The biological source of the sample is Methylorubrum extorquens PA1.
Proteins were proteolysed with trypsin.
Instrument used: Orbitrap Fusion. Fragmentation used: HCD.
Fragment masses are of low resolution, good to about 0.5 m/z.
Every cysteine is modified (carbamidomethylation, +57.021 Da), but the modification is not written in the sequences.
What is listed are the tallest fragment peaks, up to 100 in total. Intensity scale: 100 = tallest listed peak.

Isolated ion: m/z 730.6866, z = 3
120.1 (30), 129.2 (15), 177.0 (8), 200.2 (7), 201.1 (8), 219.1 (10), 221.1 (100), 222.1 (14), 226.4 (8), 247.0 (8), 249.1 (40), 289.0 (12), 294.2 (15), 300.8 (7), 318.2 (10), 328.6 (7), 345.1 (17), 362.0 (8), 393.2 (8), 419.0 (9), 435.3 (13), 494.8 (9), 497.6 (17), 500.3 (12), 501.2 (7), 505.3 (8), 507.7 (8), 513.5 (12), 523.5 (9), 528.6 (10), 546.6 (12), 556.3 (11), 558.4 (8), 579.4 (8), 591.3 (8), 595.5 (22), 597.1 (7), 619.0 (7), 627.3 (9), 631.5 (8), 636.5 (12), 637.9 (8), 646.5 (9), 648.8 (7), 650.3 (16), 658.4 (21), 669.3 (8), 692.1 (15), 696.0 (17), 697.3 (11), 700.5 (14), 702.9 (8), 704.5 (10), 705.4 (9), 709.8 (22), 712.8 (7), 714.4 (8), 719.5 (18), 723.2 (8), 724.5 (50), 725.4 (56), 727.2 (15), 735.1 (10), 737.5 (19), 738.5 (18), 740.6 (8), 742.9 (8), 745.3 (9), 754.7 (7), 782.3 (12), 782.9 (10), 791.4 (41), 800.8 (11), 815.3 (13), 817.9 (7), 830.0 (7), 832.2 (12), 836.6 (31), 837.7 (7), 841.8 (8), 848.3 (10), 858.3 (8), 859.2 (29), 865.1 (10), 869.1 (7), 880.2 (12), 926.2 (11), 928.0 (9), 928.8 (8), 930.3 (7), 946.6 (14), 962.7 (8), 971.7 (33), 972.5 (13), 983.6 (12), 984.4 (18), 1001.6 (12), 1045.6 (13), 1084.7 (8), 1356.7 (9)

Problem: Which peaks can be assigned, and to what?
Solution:
mz,ion
294.2,y2
393.2,y3
636.5,y5
737.5,y6
836.6,y7
419.0,y7^2+
983.6,y8
1084.7,y9
971.7,y17^2+
697.3,y18^3+
249.1,b2
727.2,b13^2+
841.8,b15^2+
129.2,y1-H2O
595.5,b11-H2O^2+
221.1,a2
120.1,imm F
837.7,y7 isotope

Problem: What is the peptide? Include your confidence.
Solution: TFMDDPKAAETFVTQDVFK
Match probability: 0.99

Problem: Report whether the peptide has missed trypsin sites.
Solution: 1 found, after K7.

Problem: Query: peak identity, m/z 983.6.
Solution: mz=983.6; ion=y8; description=the last 8 residues (FVTQDVFK), charge 1+

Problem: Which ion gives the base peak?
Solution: m/z 221.1: a2, the first 2 residues (TF), charge 1+, minus CO.